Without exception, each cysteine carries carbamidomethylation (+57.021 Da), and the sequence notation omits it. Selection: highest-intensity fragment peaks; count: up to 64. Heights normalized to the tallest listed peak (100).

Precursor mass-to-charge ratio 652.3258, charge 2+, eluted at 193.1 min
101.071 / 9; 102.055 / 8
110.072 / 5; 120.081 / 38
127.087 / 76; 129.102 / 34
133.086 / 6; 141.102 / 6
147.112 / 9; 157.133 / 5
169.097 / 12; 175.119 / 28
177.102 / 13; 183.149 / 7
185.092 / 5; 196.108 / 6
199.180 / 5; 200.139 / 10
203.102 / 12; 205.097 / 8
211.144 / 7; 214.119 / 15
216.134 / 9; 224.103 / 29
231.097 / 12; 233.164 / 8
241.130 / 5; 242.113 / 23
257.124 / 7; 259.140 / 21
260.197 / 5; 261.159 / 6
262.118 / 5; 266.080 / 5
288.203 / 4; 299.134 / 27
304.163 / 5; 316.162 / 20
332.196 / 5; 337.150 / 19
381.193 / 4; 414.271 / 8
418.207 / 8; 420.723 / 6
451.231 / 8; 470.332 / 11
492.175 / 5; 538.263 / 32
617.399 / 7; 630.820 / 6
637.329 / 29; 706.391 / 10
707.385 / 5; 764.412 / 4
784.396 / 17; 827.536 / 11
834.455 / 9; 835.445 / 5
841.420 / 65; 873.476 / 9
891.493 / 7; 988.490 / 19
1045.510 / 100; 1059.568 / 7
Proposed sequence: (carb)-SKGFGFVSFER (0.99)
Modifications: carbamylation on the N-terminus; Chemical formula: C60H86N16O17; Monoisotopic mass: 1302.6357 Da; Precursor mass error: +1.0 ppm; Share of listed intensity explained: 51%; Observed mass: 1302.637 Da; Residues the ladder does not order: S1-K2
Fragment ions: y1 (175.119); y2 (304.163); y3 (451.231); y4 (538.263); y5 (637.329); y6 (784.396); y7 (841.420); y8 (988.490); y9 (1045.510); b2 (259.140); b3 (316.162); b2-18 (241.130); b2-17 (242.113); b3-17 (299.134); b8-18^2 (418.207); int. GF-28 (177.102); int. GF (205.097); int. GFG (262.118); immonium E (102.055); immonium F (120.081)

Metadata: The analysed material came from Homo sapiens. Allele-specific transcription factor binding at colorectal cancer risk SNPs was mapped by DNA pulldown of nuclear extracts from colorectal cancer cell lines with reference or alternate allele oligonucleotides, followed by quantitative proteomics. The design compares the two alleles of each SNP, with rs1800734 studied in most depth across three cell lines. Conditions of this sample: strain: LoVo. Enzyme used for proteolysis: trypsin. Fragmented by HCD.